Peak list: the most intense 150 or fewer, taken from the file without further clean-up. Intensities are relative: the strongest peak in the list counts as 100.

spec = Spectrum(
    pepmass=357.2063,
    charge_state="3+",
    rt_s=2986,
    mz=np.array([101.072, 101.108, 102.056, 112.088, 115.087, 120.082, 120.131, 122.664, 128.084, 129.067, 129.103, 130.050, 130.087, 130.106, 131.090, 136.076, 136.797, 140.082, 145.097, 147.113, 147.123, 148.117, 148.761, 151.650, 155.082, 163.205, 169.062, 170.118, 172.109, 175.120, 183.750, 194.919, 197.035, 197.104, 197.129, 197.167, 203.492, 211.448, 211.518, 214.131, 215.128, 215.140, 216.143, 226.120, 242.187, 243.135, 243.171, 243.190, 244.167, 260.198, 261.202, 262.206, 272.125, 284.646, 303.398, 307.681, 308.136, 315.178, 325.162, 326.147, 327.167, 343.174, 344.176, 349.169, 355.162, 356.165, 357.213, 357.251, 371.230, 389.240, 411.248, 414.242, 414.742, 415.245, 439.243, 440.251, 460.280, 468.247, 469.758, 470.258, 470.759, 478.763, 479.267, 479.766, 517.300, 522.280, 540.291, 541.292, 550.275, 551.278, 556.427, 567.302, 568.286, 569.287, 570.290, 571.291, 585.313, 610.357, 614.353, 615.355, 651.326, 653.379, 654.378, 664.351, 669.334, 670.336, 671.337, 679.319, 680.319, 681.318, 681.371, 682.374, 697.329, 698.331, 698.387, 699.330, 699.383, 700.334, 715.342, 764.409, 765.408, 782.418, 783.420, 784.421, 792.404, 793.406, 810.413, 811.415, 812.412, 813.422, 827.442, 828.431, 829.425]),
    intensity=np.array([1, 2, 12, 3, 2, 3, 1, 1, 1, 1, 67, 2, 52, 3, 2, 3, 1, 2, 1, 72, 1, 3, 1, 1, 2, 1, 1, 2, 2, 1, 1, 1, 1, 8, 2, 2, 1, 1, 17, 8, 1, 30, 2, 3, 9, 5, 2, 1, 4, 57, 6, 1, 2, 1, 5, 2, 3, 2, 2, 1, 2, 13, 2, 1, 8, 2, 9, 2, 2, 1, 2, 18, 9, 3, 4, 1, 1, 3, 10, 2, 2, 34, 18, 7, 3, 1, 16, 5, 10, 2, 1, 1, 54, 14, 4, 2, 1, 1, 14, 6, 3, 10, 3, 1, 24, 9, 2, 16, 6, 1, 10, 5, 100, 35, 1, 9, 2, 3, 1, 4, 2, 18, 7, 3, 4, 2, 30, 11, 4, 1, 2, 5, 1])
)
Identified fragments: 147.113 -> y1+ +K | 260.198 -> y2+ +L | 389.240 -> y3+ +E | 460.280 -> y4+ +A | 517.300 -> y5+ +G | 614.353 -> y6+ +P | 307.681 -> y6++ | 414.242 -> y8++ +GR | 478.763 -> y9++ +E | 243.135 -> b2+ +IE | 681.371 -> b7+ | 810.413 -> b8+ +E | 129.103 -> y1-H2O+ | 130.087 -> y1-NH3+ | 242.187 -> y2-H2O+ | 243.171 -> y2-NH3+ | 371.230 -> y3-H2O+ | 469.758 -> y9-H2O++ | 792.404 -> b8-H2O+ | 215.140 -> a2+ | 653.379 -> a7+ | 782.418 -> a8+ | 101.072 -> internal-GA-CO | 129.067 -> internal-GA | 155.082 -> internal-PG | 214.131 -> internal-GR | 226.120 -> internal-PGA | 325.162 -> internal-EGR-H2O | 343.174 -> internal-EGR | 355.162 -> internal-PGAE | 468.247 -> internal-PGAEL | 101.108 -> K immonium | 102.056 -> E immonium | 112.088 -> R-NH3 immonium | 130.106 -> y1-H2O+ iso1 | 131.090 -> y1-NH3+ iso1 | 148.117 -> y1+ iso1 | 216.143 -> a2+ iso1 | 243.190 -> y2-H2O+ iso1 | 261.202 -> y2+ iso1 | 262.206 -> y2+ iso2 | 344.176 -> internal-EGR iso1 | 356.165 -> internal-PGAE iso1 | 414.742 -> y8++ iso1 | 415.245 -> y8++ iso2 | 470.258 -> y9-H2O++ iso1 | 470.759 -> y9-H2O++ iso2 | 479.267 -> y9++ iso1 | 479.766 -> y9++ iso2 | 615.355 -> y6+ iso1 | 654.378 -> a7+ iso1 | 682.374 -> b7+ iso1 | 783.420 -> a8+ iso1 | 784.421 -> a8+ iso2 | 793.406 -> b8-H2O+ iso1 | 811.415 -> b8+ iso1 | 812.412 -> b8+ iso2 | 813.422 -> b8+ iso3
Peptide: IEGRPGAELK
Conf.: 0.99
Mods: none
Formula: C46H80N14O15
Backbone bonds with an ion: 8 of 9

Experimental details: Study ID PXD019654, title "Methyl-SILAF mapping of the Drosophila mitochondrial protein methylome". Origin (species): Drosophila melanogaster. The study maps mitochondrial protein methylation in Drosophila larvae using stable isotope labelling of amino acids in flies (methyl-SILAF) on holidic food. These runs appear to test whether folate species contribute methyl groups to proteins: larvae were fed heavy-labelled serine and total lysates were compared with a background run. Enzymatic digestion was performed using trypsin. Precursors were fragmented using HCD.